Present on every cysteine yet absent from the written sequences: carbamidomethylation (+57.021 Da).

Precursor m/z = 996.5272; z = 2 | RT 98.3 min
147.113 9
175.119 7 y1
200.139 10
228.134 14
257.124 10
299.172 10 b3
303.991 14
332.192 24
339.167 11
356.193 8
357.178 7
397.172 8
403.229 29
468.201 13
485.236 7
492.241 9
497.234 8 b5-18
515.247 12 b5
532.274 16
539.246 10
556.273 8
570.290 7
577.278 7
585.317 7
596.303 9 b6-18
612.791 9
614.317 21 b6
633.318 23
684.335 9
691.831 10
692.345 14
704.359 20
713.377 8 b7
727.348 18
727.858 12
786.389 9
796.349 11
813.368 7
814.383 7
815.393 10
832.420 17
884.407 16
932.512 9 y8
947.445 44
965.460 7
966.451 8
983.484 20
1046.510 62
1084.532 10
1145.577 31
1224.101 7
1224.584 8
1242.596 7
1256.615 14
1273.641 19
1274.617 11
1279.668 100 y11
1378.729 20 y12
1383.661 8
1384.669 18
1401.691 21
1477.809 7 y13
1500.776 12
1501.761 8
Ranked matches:
* AVQTDVVPYSPAFSELLR: 90%
Modifications: none
Monoisotopic mass: 1991.0364 Da
Intensity explained: 22%
Backbone bonds with an ion: 6 of 17
Residues the ladder does not order: A1-Q3, T4-D5, P8-S10, P11-L17

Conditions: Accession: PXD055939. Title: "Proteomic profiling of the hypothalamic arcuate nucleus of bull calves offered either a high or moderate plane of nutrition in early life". organism=Bos taurus. The sample: material: hypothalamic arcuate nucleus. Enzyme used for proteolysis: trypsin. Acquisition: HCD on Q Exactive HF.